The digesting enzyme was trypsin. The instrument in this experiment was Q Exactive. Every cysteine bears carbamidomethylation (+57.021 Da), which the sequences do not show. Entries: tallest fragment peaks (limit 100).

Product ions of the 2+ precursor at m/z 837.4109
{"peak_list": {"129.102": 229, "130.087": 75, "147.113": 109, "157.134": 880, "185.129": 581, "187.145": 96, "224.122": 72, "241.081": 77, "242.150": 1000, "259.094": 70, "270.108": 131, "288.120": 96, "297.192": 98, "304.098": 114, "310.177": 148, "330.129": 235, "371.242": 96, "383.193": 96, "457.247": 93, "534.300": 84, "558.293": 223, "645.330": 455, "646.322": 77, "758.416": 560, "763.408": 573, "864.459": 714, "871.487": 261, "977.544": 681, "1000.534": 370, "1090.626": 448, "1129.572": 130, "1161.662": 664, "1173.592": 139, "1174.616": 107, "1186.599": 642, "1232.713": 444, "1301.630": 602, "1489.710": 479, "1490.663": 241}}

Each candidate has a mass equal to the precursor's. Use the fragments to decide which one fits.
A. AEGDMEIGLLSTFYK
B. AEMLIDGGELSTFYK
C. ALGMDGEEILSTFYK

C fits best. Ion types: b and y; matched: 7 for A, 6 for B and 14 for C.

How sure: very high, 99%
Annotation: 129.102 y1-H2O; 130.087 y1-NH3; 147.113 y1; 157.134 a2; 185.129 b2; 241.081 int. EE-H2O; 242.150 b3; 259.094 int. EE; 304.098 int. GMD; 310.177 y2; 457.247 y3; 558.293 y4; 645.330 y5; 758.416 y6; 871.487 y7; 1000.534 y8; 1129.572 y9; 1186.599 y10; 1301.630 y11; 1489.710 y13